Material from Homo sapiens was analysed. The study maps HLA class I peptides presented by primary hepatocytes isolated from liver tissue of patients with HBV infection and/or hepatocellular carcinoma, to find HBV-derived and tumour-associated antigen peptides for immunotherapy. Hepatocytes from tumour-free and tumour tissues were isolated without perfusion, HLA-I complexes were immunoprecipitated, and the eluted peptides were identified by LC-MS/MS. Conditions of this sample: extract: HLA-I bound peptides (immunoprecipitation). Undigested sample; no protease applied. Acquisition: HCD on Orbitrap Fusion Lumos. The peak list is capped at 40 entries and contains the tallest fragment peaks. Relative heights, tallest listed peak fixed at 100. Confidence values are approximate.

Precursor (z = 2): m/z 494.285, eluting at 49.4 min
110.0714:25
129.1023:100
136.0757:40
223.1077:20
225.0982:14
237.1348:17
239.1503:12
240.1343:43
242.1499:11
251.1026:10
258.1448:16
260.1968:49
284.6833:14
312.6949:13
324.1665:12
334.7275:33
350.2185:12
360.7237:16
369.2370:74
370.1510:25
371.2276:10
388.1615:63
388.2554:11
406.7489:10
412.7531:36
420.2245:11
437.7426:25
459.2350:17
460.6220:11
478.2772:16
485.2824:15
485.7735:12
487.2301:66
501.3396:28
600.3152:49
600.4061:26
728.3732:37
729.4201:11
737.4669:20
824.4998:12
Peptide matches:
  YSHVIQKL [99%]
Molecular formula: C46H74N12O12
Protein: L-serine dehydratase/L-threonine deaminase (SDS, P20132)
Position in protein: 278-285
Species: Homo sapiens
Neutral mass: 986.555 Da
Residues the ladder does not order: K7-L8
Fragment assignments: immonium H at 110.0714 | immonium Y at 136.0757 | a2+ at 223.1077 | internal SH at 225.0982 | internal HV at 237.1348 | internal IQ at 242.1499 | b2+ at 251.1026 | y2+ at 260.1968 | internal SHV at 324.1665 | internal HVI at 350.2185 | y6-NH3++ at 360.7237 | y6++ at 369.2370 | b3-H2O+ at 370.1510 | y3-NH3+ at 371.2276 | b3+ at 388.1615 | y3+ at 388.2554 | y7++ at 412.7531 | b7-NH3++ at 420.2245 | a4+ at 459.2350 | internal HVIQ at 478.2772 | parent-H2O++ at 485.2824 | parent-NH3++ at 485.7735 | b4+ at 487.2301 | y4+ at 501.3396 | b5+ at 600.3152 | y5+ at 600.4061 | b6+ at 728.3732 | y6+ at 737.4669 | y7+ at 824.4998